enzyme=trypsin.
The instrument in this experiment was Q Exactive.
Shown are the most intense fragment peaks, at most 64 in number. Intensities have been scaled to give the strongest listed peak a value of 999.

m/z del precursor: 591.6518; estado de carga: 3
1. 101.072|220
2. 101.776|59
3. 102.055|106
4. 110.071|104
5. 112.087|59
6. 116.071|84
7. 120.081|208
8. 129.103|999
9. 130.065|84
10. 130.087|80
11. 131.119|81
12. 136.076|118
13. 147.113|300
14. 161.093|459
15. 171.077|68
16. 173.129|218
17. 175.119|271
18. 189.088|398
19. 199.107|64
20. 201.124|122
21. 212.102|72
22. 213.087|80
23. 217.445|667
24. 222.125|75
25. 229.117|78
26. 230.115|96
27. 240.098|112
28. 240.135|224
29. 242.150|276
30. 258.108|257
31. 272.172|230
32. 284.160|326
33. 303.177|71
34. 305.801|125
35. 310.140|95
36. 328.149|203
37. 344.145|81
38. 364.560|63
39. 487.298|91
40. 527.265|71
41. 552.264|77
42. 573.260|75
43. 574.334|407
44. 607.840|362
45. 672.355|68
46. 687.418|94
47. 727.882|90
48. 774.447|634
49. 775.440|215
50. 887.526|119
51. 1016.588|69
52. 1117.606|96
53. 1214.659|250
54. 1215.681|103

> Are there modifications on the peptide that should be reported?
No reportable modification.

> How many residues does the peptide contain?
It contains 16 residues.

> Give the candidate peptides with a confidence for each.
{"TSIQEPTEISLSSKPR": 0.99}

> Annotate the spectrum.
ion	m/z
imm. Q	101.072
imm. E	102.055
imm. R-NH3	112.087
a2	161.093
b2-H2O	171.077
int(SI-CO)	173.129
y1	175.119
b2	189.088
int(PT)	199.107
int(SI)	201.124
int(QE-CO)	230.115
int(QE-H2O)	240.098
int(IQ)	242.150
int(QE)	258.108
y2	272.172
b3-H2O	284.160
int(EPT-H2O)	310.140
int(EPT)	328.149
y4	487.298
y5	574.334
y11^2	607.840
y12^2	672.355
y6	687.418
y13-NH3^2	727.882
y7	774.447
y8	887.526
y9	1016.588
y10	1117.606
y11	1214.659

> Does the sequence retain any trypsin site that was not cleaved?
No missed sites.

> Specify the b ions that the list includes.
b2.

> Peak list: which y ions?
y1, y2, y4, y5, y6, y7, y8, y9, y10, y11 and y12.

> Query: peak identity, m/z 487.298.
You are looking at y4 at m/z 487.298, which corresponds to the last 4 residues (SKPR), charge 1+.